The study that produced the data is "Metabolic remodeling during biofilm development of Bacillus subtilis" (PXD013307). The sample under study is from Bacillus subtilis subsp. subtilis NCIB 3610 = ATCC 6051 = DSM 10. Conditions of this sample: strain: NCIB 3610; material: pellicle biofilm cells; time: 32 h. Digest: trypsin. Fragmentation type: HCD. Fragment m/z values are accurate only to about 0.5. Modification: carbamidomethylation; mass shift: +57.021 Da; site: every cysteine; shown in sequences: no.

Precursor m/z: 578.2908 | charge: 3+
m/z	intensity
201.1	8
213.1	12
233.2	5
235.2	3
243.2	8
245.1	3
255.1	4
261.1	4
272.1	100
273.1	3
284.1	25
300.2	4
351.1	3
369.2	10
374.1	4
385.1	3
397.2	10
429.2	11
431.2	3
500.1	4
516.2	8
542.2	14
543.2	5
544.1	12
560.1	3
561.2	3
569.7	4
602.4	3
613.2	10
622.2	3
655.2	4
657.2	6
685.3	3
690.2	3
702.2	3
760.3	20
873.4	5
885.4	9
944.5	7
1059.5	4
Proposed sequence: WITDSVVNYIIGESH
Conf.: 0.99
Alternatives: -
Molecular formula: C79H117N19O25
Theoretical neutral mass: 1731.8468 Da
Matched intensity: 41%
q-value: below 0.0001
Organism: Bacillus subtilis
Measured neutral mass: 1731.851 Da
Order taken from the database: W1-I2, T3-Y9, G12-E13, S14-H15
Interpreted peaks: {"a2": 272.1, "y5": 542.2, "y4": 429.2, "y2": 243.2, "y5 M+1": 543.2, "b2": 300.2, "y6": 655.2}